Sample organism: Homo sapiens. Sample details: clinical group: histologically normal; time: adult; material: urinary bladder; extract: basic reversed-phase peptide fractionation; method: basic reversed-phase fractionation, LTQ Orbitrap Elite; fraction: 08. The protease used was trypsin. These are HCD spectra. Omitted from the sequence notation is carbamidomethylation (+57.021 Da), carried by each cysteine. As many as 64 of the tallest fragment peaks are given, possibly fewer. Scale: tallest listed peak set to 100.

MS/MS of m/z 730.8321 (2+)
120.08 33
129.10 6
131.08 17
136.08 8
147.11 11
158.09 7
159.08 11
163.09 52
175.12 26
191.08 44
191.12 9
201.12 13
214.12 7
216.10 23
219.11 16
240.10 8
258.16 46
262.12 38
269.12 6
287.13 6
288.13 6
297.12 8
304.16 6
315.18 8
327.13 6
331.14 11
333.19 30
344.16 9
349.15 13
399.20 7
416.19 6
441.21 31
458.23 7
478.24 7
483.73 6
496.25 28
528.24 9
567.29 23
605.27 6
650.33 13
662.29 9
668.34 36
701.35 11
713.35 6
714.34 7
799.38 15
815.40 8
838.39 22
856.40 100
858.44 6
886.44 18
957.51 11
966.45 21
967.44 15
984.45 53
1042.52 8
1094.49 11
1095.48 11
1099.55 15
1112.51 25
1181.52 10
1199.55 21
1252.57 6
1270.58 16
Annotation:
175.12,y1 +R
333.19,y3 +GT
496.25,y4 +Y
567.29,y5 +A
668.34,y6 +T
799.38,y7 +M
856.40,y8 +G
984.45,y9 +Q
1112.51,y10 +Q
1199.55,y11 +S
1270.58,y12 +A
191.08,b1 +(carb)-F
262.12,b2 +A
349.15,b3 +S
605.27,b5 +QQ
662.29,b6 +G
158.09,y1-NH3
258.16,y2-H2O
315.18,y3-H2O
478.24,y4-H2O
650.33,y6-H2O
838.39,y8-H2O
966.45,y9-H2O
967.44,y9-NH3
483.73,y9-H2O++
1095.48,y10-NH3
1252.57,y12-H2O
331.14,b3-H2O
163.09,a1
131.08,AS-CO internal
159.08,AS internal
216.10,SQ internal
269.12,ASQ-H2O internal
287.13,ASQ internal
344.16,SQQ internal
120.08,immonium F
136.08,immonium Y
Assignment: (carb)-FASQQGMTAYGTR
Certainty: very strong
Mods: carbamylation on the N-terminus | Theoretical neutral mass: 1459.6514 Da | Precursor mass error: -1.2 ppm | Protein match: Calponin-1 (CNN1, P51911) | Taxon: Homo sapiens | Precursor neutral mass: 1459.650 Da | Residues the ladder does not order: G11-T12